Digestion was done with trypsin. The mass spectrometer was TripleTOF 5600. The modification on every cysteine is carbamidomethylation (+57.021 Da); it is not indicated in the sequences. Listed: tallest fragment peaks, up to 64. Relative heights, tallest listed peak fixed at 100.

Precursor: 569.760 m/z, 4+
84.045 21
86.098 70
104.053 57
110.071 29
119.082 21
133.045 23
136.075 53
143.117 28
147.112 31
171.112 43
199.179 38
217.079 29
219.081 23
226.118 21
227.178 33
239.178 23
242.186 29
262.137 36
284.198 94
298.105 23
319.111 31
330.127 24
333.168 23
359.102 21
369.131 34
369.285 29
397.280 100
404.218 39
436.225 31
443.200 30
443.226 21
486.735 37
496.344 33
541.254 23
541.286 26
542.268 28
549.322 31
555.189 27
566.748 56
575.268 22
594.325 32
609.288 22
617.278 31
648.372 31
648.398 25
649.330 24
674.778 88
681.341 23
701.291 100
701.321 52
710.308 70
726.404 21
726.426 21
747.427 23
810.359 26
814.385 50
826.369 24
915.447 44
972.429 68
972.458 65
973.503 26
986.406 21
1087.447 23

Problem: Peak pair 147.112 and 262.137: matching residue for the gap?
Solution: A gap of 115.025 fits aspartate (D), residue mass 115.027.

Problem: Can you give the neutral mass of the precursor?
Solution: Result 2275.011 Da; calc: (m/z − 1.00728) × 4.

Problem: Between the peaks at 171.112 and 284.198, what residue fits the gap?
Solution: Peak-to-peak difference 113.086; matches leucine or isoleucine (L/I), residue mass 113.084.

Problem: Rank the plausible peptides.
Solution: VAILVDDMADTCGTICHAADK
Posterior probability: 99%

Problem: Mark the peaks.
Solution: 86.098 immonium L/I, 104.053 immonium M, 110.071 immonium H, 133.045 immonium C(cam), 143.117 a2, 147.112 y1, 171.112 b2, 262.137 y2, 284.198 b3, 330.127 internal-VDD, 369.131 internal-CHA, 369.285 a4, 397.280 b4, 404.218 y4, 486.735 y9++, 496.344 b5, 566.748 y10++, 617.278 y11++, 674.778 y12++, 701.291 y6, 710.308 y13++, 726.404 b7, 814.385 y7, 915.447 y8, 972.429 b18++, 972.458 y9

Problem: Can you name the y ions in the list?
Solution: y1, y2, y4, y6, y7, y8, y9, y10, y11, y12 and y13.